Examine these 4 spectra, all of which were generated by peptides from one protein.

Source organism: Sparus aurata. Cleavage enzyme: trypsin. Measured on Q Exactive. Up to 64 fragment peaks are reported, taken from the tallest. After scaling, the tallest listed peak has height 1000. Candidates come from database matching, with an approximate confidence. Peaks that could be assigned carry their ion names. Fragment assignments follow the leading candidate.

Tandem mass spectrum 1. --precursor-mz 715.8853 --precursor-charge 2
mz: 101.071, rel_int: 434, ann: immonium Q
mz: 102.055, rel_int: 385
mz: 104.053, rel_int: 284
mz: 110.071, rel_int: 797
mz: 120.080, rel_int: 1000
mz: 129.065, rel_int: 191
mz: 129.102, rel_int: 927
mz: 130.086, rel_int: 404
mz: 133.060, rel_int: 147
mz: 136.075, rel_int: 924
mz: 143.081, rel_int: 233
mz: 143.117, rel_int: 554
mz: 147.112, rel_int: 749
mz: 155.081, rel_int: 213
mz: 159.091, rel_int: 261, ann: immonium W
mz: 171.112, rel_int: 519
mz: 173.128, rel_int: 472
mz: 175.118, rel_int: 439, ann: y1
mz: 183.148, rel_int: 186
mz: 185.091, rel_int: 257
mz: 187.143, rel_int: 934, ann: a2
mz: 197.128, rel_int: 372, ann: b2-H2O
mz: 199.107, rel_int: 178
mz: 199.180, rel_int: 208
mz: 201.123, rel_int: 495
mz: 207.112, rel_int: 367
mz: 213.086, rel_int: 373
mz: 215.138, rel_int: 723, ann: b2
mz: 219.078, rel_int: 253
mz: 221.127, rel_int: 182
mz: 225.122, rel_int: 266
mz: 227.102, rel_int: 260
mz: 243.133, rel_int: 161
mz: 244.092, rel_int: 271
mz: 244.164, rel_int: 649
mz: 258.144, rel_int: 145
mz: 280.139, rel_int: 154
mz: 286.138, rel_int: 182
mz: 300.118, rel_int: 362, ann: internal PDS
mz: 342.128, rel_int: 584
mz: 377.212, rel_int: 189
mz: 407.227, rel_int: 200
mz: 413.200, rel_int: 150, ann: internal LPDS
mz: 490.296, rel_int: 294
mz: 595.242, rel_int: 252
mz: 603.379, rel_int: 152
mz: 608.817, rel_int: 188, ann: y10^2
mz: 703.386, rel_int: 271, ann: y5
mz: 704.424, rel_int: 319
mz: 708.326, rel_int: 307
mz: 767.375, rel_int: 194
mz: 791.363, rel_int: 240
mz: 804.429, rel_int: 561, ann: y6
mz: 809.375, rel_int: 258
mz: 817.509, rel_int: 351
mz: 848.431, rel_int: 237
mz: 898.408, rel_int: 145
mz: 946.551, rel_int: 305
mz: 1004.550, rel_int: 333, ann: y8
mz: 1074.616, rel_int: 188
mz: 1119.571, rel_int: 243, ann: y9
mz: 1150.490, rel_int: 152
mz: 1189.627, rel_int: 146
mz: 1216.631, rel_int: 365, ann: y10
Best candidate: TLPDSLTTWQIR
Posterior probability: 99%

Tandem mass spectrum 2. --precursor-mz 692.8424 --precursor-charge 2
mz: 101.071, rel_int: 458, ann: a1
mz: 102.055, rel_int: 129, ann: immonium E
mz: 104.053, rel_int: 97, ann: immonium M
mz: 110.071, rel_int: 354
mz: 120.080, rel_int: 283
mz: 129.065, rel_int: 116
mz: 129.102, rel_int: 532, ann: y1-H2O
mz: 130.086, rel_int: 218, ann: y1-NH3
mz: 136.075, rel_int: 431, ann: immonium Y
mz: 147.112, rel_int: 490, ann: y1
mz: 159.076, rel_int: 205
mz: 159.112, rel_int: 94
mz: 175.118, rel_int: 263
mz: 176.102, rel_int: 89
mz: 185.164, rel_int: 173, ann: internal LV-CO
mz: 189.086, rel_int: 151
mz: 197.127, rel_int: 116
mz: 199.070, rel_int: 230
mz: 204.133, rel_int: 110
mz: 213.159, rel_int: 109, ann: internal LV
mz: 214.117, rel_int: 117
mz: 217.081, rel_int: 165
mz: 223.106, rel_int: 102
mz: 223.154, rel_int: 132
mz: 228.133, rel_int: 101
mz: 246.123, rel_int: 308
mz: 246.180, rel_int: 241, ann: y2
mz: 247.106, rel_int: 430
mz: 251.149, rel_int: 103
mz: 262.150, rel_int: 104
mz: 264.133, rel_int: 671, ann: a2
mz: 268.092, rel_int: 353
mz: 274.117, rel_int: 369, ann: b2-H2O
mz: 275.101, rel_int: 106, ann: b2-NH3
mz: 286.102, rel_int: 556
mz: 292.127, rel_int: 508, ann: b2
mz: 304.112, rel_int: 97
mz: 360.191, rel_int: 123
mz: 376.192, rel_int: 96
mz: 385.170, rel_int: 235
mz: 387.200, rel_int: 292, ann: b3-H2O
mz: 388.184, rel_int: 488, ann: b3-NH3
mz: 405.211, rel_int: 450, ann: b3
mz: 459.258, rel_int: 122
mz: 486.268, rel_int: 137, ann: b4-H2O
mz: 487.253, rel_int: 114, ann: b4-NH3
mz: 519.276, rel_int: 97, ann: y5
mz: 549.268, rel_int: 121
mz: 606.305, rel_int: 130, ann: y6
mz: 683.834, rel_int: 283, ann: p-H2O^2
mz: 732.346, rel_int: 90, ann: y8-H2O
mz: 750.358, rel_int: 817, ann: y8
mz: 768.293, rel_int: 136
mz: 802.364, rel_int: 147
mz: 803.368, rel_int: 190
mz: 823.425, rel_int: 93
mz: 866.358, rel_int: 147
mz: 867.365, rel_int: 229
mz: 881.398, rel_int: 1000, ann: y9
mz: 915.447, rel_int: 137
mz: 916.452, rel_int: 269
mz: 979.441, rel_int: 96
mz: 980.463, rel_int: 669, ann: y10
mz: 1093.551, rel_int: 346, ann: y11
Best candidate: QYLVMGSSGSEVK
Posterior probability: 99%
Probably mixed in: DTSVIVEM[+15.9949]DNSR (2+), giving 175.118: y1, 217.081: b2, 262.150: y2, 304.112: b3, 376.192: y3, 866.358: y7, 979.441: y8

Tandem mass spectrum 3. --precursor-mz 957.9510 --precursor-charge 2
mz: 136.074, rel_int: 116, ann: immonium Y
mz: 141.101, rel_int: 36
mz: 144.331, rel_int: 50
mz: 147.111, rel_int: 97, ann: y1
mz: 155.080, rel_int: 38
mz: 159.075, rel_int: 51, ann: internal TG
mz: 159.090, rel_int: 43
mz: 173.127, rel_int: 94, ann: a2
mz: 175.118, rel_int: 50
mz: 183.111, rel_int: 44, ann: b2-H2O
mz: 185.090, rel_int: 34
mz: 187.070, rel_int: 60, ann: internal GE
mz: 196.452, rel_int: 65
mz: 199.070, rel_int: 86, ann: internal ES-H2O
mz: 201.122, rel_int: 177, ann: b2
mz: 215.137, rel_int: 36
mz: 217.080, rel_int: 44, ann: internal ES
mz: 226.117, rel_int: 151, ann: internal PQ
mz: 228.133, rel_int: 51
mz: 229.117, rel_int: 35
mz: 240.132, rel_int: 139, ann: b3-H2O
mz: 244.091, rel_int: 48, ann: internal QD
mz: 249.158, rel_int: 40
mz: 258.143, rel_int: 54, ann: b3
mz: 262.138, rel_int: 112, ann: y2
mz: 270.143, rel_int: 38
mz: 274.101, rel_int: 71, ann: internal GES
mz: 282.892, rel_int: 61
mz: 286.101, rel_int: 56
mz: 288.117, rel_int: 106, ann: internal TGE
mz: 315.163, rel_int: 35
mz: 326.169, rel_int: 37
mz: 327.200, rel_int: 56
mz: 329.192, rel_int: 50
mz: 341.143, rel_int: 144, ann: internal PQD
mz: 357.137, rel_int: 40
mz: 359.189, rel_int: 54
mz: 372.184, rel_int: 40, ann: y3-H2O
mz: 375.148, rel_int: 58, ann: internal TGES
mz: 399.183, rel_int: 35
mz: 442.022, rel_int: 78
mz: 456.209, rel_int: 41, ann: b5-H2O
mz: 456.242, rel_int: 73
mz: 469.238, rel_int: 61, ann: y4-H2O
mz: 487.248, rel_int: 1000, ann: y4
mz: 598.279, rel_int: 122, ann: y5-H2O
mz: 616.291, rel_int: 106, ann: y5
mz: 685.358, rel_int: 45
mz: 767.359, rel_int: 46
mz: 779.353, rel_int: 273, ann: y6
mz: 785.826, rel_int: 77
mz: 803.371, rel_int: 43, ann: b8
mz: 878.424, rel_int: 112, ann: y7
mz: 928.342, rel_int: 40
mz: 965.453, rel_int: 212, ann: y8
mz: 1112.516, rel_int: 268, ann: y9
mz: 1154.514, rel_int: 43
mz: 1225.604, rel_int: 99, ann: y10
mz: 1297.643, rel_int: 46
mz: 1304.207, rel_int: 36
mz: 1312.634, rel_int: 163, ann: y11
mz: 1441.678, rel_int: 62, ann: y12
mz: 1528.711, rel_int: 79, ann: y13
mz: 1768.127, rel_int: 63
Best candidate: VTGESESLFSVYEPQDK
Posterior probability: 99%

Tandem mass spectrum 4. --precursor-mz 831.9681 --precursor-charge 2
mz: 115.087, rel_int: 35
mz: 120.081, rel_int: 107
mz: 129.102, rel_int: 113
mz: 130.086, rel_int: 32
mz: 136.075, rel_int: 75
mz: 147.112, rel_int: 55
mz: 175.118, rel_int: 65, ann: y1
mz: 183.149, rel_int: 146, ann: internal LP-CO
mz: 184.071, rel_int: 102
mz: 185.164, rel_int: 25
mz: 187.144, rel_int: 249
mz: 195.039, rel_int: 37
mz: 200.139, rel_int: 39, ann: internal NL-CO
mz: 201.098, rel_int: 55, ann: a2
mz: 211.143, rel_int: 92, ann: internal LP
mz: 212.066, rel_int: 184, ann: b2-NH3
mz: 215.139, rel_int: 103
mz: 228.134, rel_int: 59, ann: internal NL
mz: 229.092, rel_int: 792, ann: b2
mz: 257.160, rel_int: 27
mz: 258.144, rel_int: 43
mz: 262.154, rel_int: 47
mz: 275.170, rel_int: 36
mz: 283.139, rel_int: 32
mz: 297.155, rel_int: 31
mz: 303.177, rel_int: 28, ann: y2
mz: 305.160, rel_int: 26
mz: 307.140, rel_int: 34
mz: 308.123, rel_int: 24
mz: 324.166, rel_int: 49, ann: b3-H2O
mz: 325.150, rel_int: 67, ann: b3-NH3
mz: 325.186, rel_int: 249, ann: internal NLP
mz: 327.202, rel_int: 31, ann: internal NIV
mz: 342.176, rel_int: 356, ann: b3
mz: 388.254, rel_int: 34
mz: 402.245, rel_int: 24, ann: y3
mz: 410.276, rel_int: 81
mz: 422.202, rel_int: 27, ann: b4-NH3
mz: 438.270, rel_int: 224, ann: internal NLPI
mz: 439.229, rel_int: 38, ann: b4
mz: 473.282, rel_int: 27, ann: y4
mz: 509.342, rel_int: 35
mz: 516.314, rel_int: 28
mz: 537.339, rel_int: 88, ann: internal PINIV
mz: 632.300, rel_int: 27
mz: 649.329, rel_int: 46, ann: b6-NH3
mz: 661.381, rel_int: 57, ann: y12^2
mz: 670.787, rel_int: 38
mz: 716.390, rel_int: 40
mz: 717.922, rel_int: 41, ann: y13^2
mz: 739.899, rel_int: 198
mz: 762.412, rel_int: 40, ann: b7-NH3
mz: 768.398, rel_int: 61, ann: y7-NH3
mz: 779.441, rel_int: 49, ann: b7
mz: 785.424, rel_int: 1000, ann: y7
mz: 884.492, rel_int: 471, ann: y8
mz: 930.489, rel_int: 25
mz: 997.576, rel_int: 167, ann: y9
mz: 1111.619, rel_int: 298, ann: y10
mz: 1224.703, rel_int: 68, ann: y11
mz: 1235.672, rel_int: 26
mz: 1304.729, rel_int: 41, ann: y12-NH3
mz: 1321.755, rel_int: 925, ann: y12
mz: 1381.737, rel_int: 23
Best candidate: NNLPINIVPNTAVQR
Posterior probability: 99%

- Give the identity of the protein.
  Complement component 5 (c5, A0A671TKG8).